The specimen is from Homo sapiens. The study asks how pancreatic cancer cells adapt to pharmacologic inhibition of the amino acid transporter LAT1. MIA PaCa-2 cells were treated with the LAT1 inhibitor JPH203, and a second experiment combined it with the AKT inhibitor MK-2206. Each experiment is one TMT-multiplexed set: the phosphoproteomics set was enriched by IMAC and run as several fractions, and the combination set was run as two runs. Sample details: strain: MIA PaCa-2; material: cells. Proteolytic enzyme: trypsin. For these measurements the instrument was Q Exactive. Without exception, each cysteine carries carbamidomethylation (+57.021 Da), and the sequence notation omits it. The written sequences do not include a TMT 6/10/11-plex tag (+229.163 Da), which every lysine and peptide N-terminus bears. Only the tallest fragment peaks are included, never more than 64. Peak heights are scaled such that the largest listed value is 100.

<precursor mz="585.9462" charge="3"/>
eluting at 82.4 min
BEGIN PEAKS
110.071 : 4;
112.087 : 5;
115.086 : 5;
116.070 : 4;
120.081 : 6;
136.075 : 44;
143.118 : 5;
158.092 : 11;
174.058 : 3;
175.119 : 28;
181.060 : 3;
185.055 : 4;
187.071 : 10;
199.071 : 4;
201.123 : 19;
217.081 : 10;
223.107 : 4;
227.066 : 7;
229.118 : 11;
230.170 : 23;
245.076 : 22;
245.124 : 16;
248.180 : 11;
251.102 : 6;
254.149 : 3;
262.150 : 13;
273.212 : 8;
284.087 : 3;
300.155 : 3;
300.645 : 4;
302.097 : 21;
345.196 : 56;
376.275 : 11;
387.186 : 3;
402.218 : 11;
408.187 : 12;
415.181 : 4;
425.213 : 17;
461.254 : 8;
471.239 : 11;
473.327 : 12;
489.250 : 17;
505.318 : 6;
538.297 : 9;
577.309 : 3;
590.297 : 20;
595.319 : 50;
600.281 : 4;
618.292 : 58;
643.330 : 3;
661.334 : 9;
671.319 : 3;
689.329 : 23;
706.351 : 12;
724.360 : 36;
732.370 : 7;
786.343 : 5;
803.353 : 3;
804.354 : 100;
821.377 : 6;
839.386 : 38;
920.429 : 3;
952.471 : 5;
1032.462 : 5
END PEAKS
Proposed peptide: N[+0.9840]GSEADIDEGLYSR [99%]
Precursor mass error: +0.3 ppm
Intensity explained: 88%
Backbone bonds with an ion: 13 of 13
Peaks accounted for: 175.119 is y1+, 262.150 is y2+, 425.213 is y3+, 538.297 is y4+, 595.319 is y5+, 724.360 is y6+, 839.386 is y7+, 952.471 is y8+, 345.196 is b1+, 402.218 is b2+, 489.250 is b3+, 618.292 is b4+, 689.329 is b5+, 804.354 is b6+, 1032.462 is b8+, 158.092 is y1-NH3+, 245.124 is y2-NH3+, 408.187 is y3-NH3+, 577.309 is y5-H2O+, 706.351 is y6-H2O+, 821.377 is y7-H2O+, 471.239 is b3-H2O+, 600.281 is b4-H2O+, 671.319 is b5-H2O+, 786.343 is b6-H2O+, 461.254 is a3+, 590.297 is a4+, 661.334 is a5+, 187.071 is int. AD, 199.071 is int. SE-H2O, 201.123 is int. DI-CO, 217.081 is int. SE, 223.107 is int. YS-CO, 227.066 is int. DE-H2O, 229.118 is int. DI, 245.076 is int. DE, 251.102 is int. YS, 284.087 is int. DEG-H2O, 300.155 is int. ADI, 302.097 is int. DEG, 415.181 is int. ADID, 112.087 is imm(R-NH3), 136.075 is imm(Y), 230.170 is whole tag